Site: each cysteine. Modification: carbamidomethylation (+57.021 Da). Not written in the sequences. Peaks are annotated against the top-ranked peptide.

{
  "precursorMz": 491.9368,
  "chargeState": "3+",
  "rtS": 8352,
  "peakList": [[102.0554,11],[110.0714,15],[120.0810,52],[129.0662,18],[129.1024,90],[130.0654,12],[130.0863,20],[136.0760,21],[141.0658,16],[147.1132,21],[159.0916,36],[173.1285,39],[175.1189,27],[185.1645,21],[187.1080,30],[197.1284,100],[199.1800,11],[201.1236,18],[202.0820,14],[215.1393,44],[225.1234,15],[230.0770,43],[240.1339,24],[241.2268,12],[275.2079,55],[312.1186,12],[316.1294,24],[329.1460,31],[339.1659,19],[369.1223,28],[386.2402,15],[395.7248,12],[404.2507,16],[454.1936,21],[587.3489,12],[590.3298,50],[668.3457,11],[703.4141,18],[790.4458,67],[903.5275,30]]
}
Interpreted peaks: a1 102.0554; y1-H2O 129.1024; y1-NH3 130.0863; y1 147.1132; Imm-W 159.0916; a2 215.1393; b2-H2O 225.1234; y2 275.2079; internal-NDV 329.1460; b3-H2O 339.1659; y3-H2O 386.2402; y6++ 395.7248; y3 404.2507; b4-H2O 454.1936; y4 590.3298; y5 703.4141; y6 790.4458; y7 903.5275
Plausible peptides:
* ELNDVISIWEKK (near certain)
Modified residues: none
Chemical formula: C67H108N16O21
Monoisotopic mass: 1472.7875 Da
Precursor error: +0.7 ppm
Matched intensity: 50%
Bond coverage: 7 of 11
Organism: Homo sapiens
Neutral mass: 1472.789 Da
Stretches of unproven order: E1-V5

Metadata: In terms of species, the sample is from Homo sapiens. Experimental condition: material: primary fibroblasts; treatment: interleukin 1-beta; extract: cytoplasmic fraction; method: Q Exactive, data-dependent, label-free. The peptides come from proteins digested with trypsin. MS/MS fragmentation: HCD.